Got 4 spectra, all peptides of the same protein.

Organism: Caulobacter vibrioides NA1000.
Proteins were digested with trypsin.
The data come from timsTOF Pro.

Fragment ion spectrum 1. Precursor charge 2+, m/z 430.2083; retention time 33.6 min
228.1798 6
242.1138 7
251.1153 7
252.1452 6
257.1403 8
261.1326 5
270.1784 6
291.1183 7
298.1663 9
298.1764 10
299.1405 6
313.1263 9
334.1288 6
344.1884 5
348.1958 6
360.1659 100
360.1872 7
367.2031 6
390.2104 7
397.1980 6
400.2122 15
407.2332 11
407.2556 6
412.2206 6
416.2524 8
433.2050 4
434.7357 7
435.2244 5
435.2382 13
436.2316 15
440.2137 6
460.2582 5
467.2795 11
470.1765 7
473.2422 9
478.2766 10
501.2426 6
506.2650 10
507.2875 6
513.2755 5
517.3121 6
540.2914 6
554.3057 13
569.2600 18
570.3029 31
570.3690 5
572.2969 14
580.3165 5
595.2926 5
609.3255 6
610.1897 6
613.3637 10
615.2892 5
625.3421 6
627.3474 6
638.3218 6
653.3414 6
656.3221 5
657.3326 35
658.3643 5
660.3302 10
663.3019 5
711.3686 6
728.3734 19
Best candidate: MASPLHFG [99%]
Peak annotations:
  360.1659 y3
  657.3326 y6
  570.3029 y5
  728.3734 y7
  298.1764 internal SPL
  473.2422 y4

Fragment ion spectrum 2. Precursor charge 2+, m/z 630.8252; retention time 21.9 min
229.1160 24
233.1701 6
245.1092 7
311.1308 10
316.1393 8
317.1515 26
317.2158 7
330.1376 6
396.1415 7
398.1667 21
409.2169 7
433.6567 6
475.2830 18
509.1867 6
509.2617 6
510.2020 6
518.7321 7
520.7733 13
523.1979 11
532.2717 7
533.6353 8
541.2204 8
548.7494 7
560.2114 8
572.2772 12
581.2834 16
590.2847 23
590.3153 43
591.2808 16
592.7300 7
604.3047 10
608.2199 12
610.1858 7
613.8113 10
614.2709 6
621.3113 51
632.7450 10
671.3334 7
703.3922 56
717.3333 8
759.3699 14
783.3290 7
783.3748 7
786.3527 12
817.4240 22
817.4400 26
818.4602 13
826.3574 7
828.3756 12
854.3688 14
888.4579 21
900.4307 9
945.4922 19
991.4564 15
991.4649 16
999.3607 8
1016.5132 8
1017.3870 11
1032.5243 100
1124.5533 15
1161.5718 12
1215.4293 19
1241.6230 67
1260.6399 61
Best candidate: VQ[+0.9840]SQNLDGTLGK [99%]
Peak annotations:
  1032.5243 y10
  1260.6399 p
  703.3922 y7
  590.3153 y6
  817.4400 y8
  229.1160 b2
  945.4922 y9
  475.2830 y5
  581.2834 y11²⁺
  1161.5718 y11
  572.2772 y11-H2O²⁺
  786.3527 b7
  541.2204 b5-NH3
  317.2158 y3
  409.2169 y8²⁺
  826.3574 b8-NH3
  671.3334 b6
  330.1376 internal SQN

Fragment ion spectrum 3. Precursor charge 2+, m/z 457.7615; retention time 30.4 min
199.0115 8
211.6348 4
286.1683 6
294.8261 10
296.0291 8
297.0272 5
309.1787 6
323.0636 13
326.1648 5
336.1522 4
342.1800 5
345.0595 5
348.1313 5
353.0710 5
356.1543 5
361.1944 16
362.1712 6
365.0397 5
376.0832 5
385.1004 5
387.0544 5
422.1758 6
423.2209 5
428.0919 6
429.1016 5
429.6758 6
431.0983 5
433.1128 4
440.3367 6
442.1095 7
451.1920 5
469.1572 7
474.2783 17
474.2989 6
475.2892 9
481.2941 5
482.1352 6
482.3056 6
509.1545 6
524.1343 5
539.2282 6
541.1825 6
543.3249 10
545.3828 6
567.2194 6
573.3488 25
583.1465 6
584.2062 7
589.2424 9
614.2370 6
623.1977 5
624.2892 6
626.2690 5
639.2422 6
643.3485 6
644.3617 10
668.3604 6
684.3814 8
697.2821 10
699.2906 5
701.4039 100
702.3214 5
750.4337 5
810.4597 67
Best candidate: NVQVIWR [95%]
Peak annotations:
  701.4039 y5
  573.3488 y4
  474.2783 y3
  361.1944 y2
  684.3814 y5-NH3
  342.1800 b3

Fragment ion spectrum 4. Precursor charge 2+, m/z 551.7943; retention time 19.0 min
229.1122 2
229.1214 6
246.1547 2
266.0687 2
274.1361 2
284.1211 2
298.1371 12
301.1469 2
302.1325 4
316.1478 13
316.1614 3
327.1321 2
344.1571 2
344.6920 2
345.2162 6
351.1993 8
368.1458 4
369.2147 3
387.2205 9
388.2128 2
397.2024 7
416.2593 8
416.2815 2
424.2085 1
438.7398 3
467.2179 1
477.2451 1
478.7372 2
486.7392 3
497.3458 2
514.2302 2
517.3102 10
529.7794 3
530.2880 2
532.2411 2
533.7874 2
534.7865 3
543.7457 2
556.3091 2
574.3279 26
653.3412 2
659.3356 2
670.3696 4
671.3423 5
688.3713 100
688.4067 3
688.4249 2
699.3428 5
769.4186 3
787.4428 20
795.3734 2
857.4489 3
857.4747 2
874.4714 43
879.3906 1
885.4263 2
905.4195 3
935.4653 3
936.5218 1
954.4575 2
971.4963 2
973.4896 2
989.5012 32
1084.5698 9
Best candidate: IDSVNGTAVAR [99%]
Peak annotations:
  688.3713 y7
  874.4714 y9
  989.5012 y10
  574.3279 y6
  787.4428 y8
  316.1478 b3
  298.1371 b3-H2O
  517.3102 y5
  416.2593 y4
  397.2024 b4-H2O
  229.1214 b2
  671.3423 y7-NH3
  302.1325 internal DSV
  670.3696 y7-H2O
  486.7392 y10-NH3²⁺
  769.4186 y8-H2O
  857.4489 b9
  284.1211 internal DSV-H2O
  971.4963 y10-H2O
  344.6920 y7²⁺
  246.1547 y2
  556.3091 y6-H2O
  344.1571 internal NGTA

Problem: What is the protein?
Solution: Glucose / sorbosone dehydrogenase (CCNA_01575, A0A0H3C7S1).

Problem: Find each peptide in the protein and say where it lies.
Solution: IDSVNGTAVAR (144-154), NVQVIWR (167-173), MASPLHFG (178-185), VQSQNLDGTLGK (210-221).

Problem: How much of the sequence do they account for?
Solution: covered=38; length=408 residues; coverage=9%